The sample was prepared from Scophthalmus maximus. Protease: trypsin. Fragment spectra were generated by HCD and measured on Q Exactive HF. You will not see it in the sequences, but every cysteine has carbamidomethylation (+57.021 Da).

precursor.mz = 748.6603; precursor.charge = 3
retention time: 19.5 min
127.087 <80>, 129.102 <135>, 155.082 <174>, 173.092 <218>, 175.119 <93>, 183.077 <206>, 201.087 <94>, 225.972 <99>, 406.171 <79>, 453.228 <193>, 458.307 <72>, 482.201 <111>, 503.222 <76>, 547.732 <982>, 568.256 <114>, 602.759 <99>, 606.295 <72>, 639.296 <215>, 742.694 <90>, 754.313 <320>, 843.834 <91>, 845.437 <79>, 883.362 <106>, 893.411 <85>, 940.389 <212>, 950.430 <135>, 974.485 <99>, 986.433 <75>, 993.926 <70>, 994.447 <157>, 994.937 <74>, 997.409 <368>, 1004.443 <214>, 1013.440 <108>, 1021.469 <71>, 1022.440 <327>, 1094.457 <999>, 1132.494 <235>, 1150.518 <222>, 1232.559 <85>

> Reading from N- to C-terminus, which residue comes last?
R, arginine.

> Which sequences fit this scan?
EAGPSVQHSEQPGGEDADFMR
Confidence: 99%

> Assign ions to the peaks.
127.087	internal-GP-CO
155.082	internal-GP
173.092	a2
175.119	y1
183.077	b2-H2O
201.087	b2
453.228	y3
482.201	internal-QHSE
503.222	b10-NH3++
547.732	y10++
568.256	y4
602.759	y11-H2O++
639.296	y5
754.313	y6
843.834	y15-NH3++
883.362	y7
893.411	b9
940.389	y8
993.926	y18++
997.409	y9
1004.443	b10-H2O
1013.440	y19-H2O++
1022.440	b10
1094.457	y10
1132.494	b11-H2O
1150.518	b11

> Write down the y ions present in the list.
y1, y3, y4, y5, y6, y7, y8, y9, y10 and y18.

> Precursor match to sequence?
The error is +1.8 ppm relative to the theoretical m/z of 748.6589.

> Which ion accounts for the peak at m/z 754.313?
The ion y6 accounts for m/z 754.313: the last 6 residues (DADFMR), charge 1+.

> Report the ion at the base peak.
What appears at m/z 1094.457 is y10, namely the last 10 residues (PGGEDADFMR), charge 1+.